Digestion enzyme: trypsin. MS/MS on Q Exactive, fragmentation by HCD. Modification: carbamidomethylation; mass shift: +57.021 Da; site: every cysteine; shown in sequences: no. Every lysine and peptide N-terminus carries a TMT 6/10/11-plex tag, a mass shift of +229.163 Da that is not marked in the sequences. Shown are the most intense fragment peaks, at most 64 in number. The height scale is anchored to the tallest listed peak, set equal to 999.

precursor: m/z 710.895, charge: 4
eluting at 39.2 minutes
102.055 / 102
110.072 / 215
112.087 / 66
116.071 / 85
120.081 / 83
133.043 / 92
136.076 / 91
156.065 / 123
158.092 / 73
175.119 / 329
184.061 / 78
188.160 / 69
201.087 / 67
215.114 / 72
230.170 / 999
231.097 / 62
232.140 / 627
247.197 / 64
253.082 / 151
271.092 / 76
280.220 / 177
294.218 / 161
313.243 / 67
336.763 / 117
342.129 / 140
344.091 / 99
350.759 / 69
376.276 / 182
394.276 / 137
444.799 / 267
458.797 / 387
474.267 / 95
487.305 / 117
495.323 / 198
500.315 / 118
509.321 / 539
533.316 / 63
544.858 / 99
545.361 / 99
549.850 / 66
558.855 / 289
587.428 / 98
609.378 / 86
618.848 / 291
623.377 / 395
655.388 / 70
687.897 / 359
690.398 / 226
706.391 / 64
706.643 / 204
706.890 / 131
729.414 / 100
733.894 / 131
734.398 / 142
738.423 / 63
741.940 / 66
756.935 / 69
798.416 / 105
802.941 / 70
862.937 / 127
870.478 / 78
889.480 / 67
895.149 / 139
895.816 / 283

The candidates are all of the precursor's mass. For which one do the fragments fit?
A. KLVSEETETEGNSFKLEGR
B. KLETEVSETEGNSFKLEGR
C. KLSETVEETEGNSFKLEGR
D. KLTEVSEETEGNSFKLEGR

Option C.

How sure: confident
Explained peaks:
ion	m/z
intact tag	230.170
y2	232.140
b5++	509.321
b7++	623.377
b4++	458.797
b8++	687.897
y1	175.119
y9++	618.848
b6++	558.855
precursor-NH3++++	706.643
b1++	294.218
y11++ M+1	734.398
b3++	394.276
precursor-NH3++++ M+1	706.890
y11++	733.894
y13++	862.937
b5-H2O++	500.315
y12++	798.416
immonium E	102.055
b9-H2O++	729.414
b1	587.428
y4	474.267
immonium F	120.081
b17+++	870.478
y1-NH3	158.092
y2-NH3	215.114
b10++	802.941
b2++	350.759
b18+++	889.480
b6-H2O++	549.850
immonium R-NH3	112.087
precursor-H2O++++	706.391
b9++	738.423
y7++	533.316
ET internal	231.097